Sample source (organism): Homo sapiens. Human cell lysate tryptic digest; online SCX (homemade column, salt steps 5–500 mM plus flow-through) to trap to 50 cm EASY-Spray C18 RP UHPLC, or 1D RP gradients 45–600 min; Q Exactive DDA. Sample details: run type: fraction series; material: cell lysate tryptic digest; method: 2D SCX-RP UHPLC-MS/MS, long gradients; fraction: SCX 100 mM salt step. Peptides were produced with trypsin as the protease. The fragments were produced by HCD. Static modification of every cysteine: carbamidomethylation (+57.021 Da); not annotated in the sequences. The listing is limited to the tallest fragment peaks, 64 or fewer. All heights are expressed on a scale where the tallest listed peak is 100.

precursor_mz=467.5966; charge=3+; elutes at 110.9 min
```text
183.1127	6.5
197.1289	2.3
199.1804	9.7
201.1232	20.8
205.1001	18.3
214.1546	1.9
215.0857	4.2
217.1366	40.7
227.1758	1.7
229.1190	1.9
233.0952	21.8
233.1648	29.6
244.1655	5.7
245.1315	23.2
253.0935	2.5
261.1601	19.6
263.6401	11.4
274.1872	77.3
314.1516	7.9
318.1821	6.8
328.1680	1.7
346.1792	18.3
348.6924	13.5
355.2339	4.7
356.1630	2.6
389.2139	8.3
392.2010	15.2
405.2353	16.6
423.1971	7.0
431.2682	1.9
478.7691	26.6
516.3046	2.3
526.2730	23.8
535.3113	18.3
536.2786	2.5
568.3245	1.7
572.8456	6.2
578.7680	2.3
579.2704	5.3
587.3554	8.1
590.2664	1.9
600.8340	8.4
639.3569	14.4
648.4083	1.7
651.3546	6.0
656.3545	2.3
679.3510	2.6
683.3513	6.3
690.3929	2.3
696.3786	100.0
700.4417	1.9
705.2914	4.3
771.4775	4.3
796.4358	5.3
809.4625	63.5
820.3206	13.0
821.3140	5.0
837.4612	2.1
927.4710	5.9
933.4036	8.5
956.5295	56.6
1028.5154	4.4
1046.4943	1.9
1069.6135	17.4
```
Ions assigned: b2-18 (183.1127), b2 (201.1232), TM-28 internal (205.1001), TM-18 internal (215.0857), ML-28 internal (217.1366), TM internal (233.0952), LF-28 internal (233.1648), ML internal (245.1315), HN[Deamidated] internal (253.0935), LF internal (261.1601), y4^2 (263.6401), y2 (274.1872), b3-18 (314.1516), FLG internal (318.1821), TML-18 internal (328.1680), TML internal (346.1792), y6^2 (348.6924), y3 (389.2139), MLF internal (392.2010), y7^2 (405.2353), GLHN[Deamidated] internal (423.1971), LFLG internal (431.2682), y8^2 (478.7691), y4 (526.2730), y9^2 (535.3113), y10^2 (600.8340), y5 (639.3569), y11^2 (651.3546), y6-17 (679.3510), y6 (696.3786), y7 (809.4625), y8 (956.5295), y9 (1069.6135)
Sequence: VTMLFLGLHN[Deamidated]VR
Match confidence: 99%
Precursor error: +2.4 ppm
Explained intensity: 85%
Cleavages seen: 10 of 11
Protein: Aspartate--tRNA ligase, cytoplasmic (DARS1, P14868)
Organism: Homo sapiens
Observed mass: 1399.768 Da